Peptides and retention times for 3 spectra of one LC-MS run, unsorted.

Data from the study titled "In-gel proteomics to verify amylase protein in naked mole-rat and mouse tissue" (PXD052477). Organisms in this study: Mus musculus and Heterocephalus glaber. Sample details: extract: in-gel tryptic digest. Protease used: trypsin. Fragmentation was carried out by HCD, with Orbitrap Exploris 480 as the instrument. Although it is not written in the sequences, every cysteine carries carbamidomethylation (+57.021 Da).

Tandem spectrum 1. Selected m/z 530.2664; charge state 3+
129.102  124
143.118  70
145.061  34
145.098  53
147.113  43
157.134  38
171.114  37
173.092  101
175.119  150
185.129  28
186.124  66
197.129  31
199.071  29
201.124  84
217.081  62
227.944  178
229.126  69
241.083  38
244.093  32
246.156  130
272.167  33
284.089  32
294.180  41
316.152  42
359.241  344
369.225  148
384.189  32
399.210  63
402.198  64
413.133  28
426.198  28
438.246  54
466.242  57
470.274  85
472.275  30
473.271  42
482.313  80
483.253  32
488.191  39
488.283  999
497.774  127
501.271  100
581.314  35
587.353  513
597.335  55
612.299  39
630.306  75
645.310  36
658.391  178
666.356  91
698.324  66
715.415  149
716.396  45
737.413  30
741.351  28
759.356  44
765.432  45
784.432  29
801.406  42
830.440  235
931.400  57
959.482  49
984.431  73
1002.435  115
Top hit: GKSEVEEN(+0.98)GAVEIAR
Confidence: high
Fragment assignments:
- 143.118: int AV-CO
- 157.134: int IA-CO
- 171.114: int AV
- 175.119: y1
- 185.129: int IA
- 186.124: b2
- 199.071: int SE-H2O
- 217.081: int SE
- 229.126: y2-NH3
- 244.093: int N(+0.98)GA
- 246.156: y2
- 294.180: y5(2+)
- 316.152: int SEV
- 359.241: y3
- 384.189: b4-H2O
- 402.198: b4
- 470.274: y4-H2O
- 473.271: a5
- 483.253: b5-H2O
- 488.283: y4
- 501.271: b5
- 587.353: y5
- 612.299: b6-H2O
- 630.306: b6
- 658.391: y6
- 715.415: y7
- 741.351: b7-H2O
- 759.356: b7
- 830.440: y8
- 931.400: b9
- 959.482: y9
- 984.431: b10-H2O
- 1002.435: b10
Recorded at 23.6 min

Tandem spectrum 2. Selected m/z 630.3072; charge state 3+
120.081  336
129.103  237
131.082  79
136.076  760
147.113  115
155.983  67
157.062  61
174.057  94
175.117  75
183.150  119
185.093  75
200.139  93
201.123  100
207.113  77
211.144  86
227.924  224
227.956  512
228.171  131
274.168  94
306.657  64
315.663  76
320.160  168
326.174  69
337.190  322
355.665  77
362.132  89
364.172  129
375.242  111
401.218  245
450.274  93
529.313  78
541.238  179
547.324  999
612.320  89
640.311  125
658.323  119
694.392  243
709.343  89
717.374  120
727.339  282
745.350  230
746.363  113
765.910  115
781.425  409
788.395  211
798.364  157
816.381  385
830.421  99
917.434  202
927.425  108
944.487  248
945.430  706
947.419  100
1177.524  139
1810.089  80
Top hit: ETDRGVSAEYSFPLW(+3.99)K
Confidence: high
Fragment assignments:
- 120.081: imm(F)
- 129.103: y1-H2O
- 136.076: imm(Y)
- 147.113: y1
- 183.150: int PL-CO
- 211.144: int PL
- 274.168: y4(2+)
- 320.160: y2-NH3
- 337.190: y2
- 364.172: b7-H2O(2+)
- 401.218: int PLW(+3.99)
- 450.274: y3
- 529.313: y4-H2O
- 541.238: b5-H2O
- 547.324: y4
- 640.311: b6-H2O
- 658.323: b6
- 694.392: y5
- 727.339: b7-H2O
- 745.350: b7
- 781.425: y6
- 788.395: a8
- 798.364: b8-H2O
- 816.381: b8
- 917.434: a9
- 927.425: b9-H2O
- 944.487: y7
- 945.430: b9
- 1177.524: b11-H2O
Recorded at 44.0 min

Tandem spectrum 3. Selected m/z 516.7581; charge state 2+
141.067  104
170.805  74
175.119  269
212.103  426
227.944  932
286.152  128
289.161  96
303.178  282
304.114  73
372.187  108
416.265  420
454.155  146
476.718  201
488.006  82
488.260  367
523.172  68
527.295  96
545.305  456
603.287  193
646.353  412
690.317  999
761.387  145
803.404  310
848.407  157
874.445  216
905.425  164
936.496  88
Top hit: GTALSN(+0.98)GQGAR
Confidence: very high
Fragment assignments:
- 141.067: b2-H2O
- 175.119: y1
- 212.103: b3-H2O
- 286.152: y3-NH3
- 303.178: y3
- 488.260: y5
- 603.287: y6
- 690.317: y7
- 803.404: y8
- 874.445: y9
Recorded at 12.9 min